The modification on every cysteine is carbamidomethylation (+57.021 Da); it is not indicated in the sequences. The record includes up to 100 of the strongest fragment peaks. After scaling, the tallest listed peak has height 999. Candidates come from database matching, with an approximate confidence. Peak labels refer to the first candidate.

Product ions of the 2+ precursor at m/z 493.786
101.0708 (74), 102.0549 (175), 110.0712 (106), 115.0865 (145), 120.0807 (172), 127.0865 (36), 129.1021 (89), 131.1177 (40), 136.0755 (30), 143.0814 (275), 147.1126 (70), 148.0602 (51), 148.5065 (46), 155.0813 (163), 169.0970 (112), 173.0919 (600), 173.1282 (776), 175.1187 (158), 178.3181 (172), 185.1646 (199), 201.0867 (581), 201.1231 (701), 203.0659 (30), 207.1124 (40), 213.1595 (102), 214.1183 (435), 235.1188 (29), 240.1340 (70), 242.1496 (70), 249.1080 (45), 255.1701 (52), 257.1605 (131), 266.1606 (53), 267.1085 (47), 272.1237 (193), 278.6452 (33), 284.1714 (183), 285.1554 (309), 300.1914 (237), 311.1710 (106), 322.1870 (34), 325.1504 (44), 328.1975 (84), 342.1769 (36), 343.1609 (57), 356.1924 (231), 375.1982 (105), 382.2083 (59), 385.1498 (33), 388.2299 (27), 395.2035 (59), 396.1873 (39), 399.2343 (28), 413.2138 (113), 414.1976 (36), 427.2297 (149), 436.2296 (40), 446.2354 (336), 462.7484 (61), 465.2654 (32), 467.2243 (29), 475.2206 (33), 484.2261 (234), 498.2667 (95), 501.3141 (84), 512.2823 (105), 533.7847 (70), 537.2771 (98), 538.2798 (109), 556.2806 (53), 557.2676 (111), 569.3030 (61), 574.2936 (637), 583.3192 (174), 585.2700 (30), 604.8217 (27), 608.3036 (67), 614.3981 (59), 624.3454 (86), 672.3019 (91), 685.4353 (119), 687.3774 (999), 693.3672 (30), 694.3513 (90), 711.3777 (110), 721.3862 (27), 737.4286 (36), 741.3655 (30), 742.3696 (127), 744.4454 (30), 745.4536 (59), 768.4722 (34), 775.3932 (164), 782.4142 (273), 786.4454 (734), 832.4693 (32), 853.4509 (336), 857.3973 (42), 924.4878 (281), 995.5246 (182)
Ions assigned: y1 +R (175.1187), y3 +AE (375.1982), y4 +A (446.2354), y5 +Q (574.2936), y6 +L (687.3774), y7 +V (786.4454), b2 +SL (201.1231), b3 +V (300.1914), y5-H2O (556.2806), y5-NH3 (557.2676), y5-H2O 2+ (278.6452), a2 (173.1282), int. AAE (272.1237), imm(Q) (101.0708), imm(E) (102.0549)
Ranked matches:
  SLVLQAAER - secure
Modified residues: none
Chemical formula: C42H75N13O14
Bonds covered: 6 of 8
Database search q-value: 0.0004
Observed mass: 985.557 Da
Stretches of unproven order: S1-L2, A7-E8

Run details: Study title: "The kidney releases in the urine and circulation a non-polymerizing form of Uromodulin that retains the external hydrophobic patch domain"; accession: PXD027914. Sample details: organism: Homo sapiens; method: Orbitrap Fusion Lumos, trypsin digest, EThcD. Proteins were digested with trypsin. Fragmentation | HCD.